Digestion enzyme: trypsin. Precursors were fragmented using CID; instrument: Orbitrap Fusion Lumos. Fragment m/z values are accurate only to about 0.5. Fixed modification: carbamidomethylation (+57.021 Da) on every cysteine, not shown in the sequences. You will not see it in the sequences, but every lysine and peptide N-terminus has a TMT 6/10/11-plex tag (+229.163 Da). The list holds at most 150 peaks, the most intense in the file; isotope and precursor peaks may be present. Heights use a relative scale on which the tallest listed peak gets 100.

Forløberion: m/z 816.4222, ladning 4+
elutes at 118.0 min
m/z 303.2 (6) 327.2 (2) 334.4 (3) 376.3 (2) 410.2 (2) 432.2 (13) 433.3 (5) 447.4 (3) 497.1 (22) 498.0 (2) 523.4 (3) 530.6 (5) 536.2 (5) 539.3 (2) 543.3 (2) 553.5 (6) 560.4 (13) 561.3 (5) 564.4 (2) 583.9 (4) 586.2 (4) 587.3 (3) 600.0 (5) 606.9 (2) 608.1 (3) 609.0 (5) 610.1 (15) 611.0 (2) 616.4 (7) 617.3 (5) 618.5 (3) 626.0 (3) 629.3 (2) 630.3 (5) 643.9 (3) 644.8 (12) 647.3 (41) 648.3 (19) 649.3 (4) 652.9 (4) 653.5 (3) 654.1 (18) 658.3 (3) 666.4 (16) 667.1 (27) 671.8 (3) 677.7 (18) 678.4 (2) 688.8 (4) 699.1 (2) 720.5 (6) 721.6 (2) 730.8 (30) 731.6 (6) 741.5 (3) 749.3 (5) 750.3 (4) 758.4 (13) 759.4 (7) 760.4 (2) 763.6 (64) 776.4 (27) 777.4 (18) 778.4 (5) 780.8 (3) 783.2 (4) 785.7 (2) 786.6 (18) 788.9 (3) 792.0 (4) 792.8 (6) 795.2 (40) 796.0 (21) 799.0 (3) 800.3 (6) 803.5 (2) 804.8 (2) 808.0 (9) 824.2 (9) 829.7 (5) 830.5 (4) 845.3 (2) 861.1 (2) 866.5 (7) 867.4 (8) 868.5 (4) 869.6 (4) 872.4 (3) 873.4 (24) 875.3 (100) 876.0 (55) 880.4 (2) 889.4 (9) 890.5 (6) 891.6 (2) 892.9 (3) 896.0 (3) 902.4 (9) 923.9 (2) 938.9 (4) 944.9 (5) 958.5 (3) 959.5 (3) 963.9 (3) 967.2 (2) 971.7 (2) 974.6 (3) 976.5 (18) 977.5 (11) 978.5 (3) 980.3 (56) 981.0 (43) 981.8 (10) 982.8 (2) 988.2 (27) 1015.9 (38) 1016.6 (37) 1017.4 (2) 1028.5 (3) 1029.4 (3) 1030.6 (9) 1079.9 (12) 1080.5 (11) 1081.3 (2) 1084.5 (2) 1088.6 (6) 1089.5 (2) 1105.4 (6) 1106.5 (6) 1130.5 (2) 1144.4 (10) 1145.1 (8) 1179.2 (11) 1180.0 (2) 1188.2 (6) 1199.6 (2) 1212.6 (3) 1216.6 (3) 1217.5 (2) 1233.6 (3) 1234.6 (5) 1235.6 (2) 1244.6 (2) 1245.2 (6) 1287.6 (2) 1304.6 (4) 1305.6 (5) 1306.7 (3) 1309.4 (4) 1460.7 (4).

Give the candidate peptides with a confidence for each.
- APLRPEVPEIQECPIAQESLESQEQR (very high)

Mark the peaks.
y2 = 303.2; y3 = 432.2; y3+i = 433.3; b7(2+) = 497.1; y4 = 560.4; y4+i = 561.3; b9(2+) = 610.1; y5-18 = 629.3; y5 = 647.3; y5+i = 648.3; b10(2+) = 666.4; y6 = 776.4; b12(2+) = 795.2; b13(2+) = 875.3; y7 = 889.4; y7+i = 890.5; y15(2+) = 902.4; b7-18 = 974.6; y8 = 976.5; y8+i = 977.5; b15(2+) = 980.3; y25(3+) = 988.2; b16(2+) = 1015.9; b17(2+) = 1079.9; y9 = 1105.4; b18(2+) = 1144.4; y10 = 1233.6; y11 = 1304.6

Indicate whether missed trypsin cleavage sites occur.
None.

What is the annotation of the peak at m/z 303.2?
m/z 303.2 is due to y2, that is, the last 2 residues (QR), charge 1+.

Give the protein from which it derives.
Gem-associated protein 7 (GEMIN7, Q9H840), residues 32 to 57.